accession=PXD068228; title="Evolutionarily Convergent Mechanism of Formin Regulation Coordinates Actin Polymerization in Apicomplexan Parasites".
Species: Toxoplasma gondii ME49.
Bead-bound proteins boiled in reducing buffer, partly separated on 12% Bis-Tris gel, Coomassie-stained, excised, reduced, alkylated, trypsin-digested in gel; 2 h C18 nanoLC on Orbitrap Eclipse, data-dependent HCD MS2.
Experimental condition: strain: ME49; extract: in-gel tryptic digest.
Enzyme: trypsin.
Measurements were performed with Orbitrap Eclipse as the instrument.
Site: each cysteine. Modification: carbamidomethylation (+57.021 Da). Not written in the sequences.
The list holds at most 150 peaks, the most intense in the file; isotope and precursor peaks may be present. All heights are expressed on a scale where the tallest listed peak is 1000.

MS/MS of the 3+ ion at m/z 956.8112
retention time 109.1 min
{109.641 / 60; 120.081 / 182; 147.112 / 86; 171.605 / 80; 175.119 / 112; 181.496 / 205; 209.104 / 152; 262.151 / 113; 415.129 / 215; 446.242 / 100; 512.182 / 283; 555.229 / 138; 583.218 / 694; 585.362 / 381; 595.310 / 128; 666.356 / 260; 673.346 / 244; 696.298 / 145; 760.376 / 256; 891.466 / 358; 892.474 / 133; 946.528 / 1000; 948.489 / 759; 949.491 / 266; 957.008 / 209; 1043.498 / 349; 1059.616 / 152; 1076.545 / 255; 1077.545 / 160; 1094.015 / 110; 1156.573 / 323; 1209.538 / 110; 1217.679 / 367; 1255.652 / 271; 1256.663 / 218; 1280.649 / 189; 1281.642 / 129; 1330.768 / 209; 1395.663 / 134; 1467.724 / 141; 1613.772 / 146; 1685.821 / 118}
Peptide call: HAFVAFSPEGLVFADGFQGPGAASFVSR
ID confidence: very strong, 99%
Modified residues: none
Formula: C134H190N34O37
Theoretical neutral mass: 2867.4031 Da
Mass error: +3.0 ppm
Share of listed intensity explained: 51%
Bond coverage: 14 of 27
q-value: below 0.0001
Precursor neutral mass: 2867.412 Da
Fragment assignments:
- 175.119: y1
- 262.151: y2
- 666.356: y6
- 891.466: y9
- 446.242: y9++
- 948.489: y10
- 1076.545: y11
- 1280.649: y13
- 1395.663: y14
- 1613.772: y16
- 209.104: b2
- 673.346: b6
- 760.376: b7
- 1043.498: b10
- 1156.573: b11
- 1255.652: b12
- 120.081: Imm-F
- 892.474: y9 M+1
- 949.491: y10 M+1
- 1077.545: y11 M+1
- 1256.663: b12 M+1
- 1281.642: y13 M+1